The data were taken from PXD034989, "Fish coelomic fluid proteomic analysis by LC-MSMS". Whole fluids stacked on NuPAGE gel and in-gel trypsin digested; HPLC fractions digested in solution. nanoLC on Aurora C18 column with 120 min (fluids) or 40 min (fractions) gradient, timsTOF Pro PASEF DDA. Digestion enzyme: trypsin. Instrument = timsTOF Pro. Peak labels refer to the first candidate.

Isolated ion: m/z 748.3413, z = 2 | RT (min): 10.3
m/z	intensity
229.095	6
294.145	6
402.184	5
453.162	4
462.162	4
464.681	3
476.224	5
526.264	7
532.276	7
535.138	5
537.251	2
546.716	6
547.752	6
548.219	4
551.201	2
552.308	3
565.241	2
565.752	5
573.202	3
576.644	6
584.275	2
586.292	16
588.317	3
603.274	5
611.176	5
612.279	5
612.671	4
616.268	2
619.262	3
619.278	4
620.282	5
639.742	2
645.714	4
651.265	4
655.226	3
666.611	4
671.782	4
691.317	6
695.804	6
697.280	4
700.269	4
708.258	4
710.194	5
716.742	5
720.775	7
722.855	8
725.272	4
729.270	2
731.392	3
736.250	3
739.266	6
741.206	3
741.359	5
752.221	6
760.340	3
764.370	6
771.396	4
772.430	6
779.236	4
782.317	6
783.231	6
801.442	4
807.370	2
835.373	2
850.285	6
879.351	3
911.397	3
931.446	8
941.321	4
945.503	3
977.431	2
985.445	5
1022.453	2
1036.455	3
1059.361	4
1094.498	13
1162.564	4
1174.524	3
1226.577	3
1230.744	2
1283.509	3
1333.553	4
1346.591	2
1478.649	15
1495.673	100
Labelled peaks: 586.292 = y6; 771.396 = y8 +GK; 931.446 = y9 +C[Carbamidomethyl]; 1094.498 = y10 +Y; 547.752 = y10^2+; 402.184 = b3 +C[Carbamidomethyl]LQ; 565.241 = b4 +Y; 725.272 = b5 +C[Carbamidomethyl]; 603.274 = y11-NH3^2+; 548.219 = b4-NH3; 697.280 = a5; 1495.673 = precursor
Top candidate: C[Carbamidomethyl]LQYC[Carbamidomethyl]GKPEGAGR
Conf.: good, 90%
Competing matches: n/a
Chemical formula: C61H98N20O20S2
Intensity explained: 35%
Bonds covered: 4 of 12
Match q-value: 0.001
Neutral mass: 1494.668 Da